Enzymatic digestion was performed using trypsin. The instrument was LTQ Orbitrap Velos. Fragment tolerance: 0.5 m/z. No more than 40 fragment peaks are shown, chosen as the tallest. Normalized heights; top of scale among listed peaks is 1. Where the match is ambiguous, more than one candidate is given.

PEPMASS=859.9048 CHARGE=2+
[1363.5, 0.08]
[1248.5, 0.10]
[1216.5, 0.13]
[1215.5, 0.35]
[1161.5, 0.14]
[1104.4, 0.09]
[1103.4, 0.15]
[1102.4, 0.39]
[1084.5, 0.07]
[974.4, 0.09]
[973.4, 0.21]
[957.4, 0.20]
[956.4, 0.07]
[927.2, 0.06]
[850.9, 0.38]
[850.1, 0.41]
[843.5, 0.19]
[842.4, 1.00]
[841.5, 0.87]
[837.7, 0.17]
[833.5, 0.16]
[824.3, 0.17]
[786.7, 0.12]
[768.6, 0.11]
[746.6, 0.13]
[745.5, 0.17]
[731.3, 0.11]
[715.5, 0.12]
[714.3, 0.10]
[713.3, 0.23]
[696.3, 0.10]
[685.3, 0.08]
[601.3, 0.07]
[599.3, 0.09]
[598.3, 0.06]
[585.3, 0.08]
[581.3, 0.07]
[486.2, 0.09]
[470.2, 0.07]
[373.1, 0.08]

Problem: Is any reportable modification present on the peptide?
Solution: Yes, it carries a heavy SILAC label on R14.

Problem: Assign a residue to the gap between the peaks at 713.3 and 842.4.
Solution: The residue matching the gap of 129.1 is glutamate (E), residue mass 129.0.

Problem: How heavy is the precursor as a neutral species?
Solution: In daltons, 1717.795, from (m/z − 1.00728) × 2.

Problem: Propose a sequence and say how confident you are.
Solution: ILEDSGFDEQQEFR(+6)
Conf.: 0.99

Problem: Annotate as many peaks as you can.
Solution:
- y7-H2O++, 470.2
- y9++, 581.3
- y4, 585.3
- b6-NH3, 598.3
- y5-NH3, 696.3
- y5, 713.3
- y5 13C, 714.3
- y6-H2O, 824.3
- y6, 842.4
- y6 13C, 843.5
- y7, 957.4
- y8, 1104.4
- y9, 1161.5
- y10, 1248.5
- y11, 1363.5

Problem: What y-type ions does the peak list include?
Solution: y4, y5, y6, y7, y8, y9, y10 and y11.

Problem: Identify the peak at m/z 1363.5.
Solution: m/z 1363.5 is assigned as y11, that is, the last 11 residues (DSGFDEQQEFR), charge 1+.

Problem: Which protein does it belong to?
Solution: TBC1 domain family member 4 (TBC1D4, O60343), residues 300 to 313.

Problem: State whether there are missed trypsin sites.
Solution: The peptide contains none.